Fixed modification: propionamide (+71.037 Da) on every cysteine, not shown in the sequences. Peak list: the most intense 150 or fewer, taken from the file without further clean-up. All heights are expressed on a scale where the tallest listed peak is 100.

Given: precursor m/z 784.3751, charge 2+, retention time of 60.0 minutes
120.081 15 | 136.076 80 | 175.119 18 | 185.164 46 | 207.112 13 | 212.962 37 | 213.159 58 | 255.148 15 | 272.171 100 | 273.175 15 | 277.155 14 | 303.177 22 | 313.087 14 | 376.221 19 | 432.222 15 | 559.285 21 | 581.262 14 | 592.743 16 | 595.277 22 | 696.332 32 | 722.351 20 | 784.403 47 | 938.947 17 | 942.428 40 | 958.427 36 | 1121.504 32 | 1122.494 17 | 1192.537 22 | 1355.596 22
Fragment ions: none made
Proposed sequence: unidentified

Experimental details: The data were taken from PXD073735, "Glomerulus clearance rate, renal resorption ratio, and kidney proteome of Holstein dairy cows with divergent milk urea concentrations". Taxonomy: Bos taurus. The sample: strain: German Holstein; material: kidney cortex and medulla; medium: total mixed ration, 15% crude protein. The proteins had been digested by trypsin. The measurements were made on Q Exactive HF.